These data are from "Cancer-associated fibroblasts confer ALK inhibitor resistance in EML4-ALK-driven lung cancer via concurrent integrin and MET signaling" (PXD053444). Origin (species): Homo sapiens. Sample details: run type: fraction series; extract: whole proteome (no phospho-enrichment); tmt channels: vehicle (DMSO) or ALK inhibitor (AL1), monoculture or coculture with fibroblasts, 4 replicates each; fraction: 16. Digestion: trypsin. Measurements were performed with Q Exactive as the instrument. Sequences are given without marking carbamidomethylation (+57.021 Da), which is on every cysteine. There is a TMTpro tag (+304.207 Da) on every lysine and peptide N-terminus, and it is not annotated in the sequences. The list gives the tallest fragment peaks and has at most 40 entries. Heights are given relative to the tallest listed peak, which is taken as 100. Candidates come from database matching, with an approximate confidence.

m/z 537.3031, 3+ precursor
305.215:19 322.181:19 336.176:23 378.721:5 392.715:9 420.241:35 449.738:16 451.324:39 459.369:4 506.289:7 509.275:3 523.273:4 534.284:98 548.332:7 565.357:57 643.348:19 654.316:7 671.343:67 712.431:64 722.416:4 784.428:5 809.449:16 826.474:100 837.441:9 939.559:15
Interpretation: DNHLNFNK
Assignment confidence: confident
Chemical formula: C59[13C]14H114N16[15N]4O20 | Monoisotopic mass: 1608.8869 Da | Error: +0.3 ppm | Cleavages seen: 7 of 7 | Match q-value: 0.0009 | Species: Homo sapiens | Order not shown by the fragments: none
Peak identities: y4 (826.474), b2 (534.284), b3 (671.343), y3 (712.431), y2 (565.357), y1 (451.324), b1 (420.241), b3++ (336.176), a3 (643.348), intact tag (305.215), b5++ (449.738), y4-NH3 (809.449), y5 (939.559), b4++ (392.715), b3-NH3 (654.316), y2-NH3 (548.332), a2 (506.289), b4 (784.428), b6++ (523.273)